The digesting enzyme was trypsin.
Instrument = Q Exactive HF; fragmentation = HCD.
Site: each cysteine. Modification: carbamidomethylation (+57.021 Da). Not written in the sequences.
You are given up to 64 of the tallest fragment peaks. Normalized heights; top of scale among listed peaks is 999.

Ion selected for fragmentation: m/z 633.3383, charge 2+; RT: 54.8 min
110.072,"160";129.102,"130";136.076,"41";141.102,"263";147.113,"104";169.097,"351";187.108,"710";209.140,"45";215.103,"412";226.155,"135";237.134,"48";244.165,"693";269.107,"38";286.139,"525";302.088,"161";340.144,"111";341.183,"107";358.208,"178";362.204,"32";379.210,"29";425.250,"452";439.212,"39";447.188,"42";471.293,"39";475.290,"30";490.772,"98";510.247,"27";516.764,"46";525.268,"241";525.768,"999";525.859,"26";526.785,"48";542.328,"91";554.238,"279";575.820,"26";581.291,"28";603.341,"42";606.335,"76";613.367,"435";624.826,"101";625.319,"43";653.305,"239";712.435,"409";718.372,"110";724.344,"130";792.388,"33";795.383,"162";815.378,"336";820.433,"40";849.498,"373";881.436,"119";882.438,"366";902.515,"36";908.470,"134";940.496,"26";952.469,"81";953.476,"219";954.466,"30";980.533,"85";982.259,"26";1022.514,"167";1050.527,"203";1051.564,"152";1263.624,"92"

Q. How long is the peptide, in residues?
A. A total of 12 residues.

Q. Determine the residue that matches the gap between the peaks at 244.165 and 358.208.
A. The observed gap, 114.043, agrees with the residue mass of asparagine (N), 114.043.

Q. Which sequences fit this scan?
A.
1. DVAMHVAAINPK (confidence 99%)

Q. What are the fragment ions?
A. immonium H 110.072; y1-18 129.102; y1 147.113; a2 187.108; int. HV-28 209.140; b2 215.103; y2-18 226.155; int. HV 237.134; y2 244.165; int. MH 269.107; b3 286.139; int. AMH 340.144; y3-17 341.183; y3 358.208; int. HVAA 379.210; y8(2+) 425.250; int. VAMH 439.212; y4 471.293; y9(2+) 490.772; y5 542.328; b5 554.238; y11(2+) 575.820; y6 613.367; precursor-17(2+) 624.826; b6 653.305; y7 712.435; b7 724.344; b8 795.383; y8 849.498; b9 908.470; y9 980.533; b10 1022.514; y10 1051.564

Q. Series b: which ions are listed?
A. b2, b3, b5, b6, b7, b8, b9 and b10.

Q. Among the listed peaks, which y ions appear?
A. y1, y2, y3, y4, y5, y6, y7, y8, y9, y10 and y11.

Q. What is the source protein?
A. Elongation factor Ts (tsf, A0A3Q8CFB3, Liquorilactobacillus nagelii), residues 178 to 189 (shared; other genes: 1).

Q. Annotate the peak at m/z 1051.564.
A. The identity of the m/z 1051.564 peak is y10: the last 10 residues (AMHVAAINPK), charge 1+.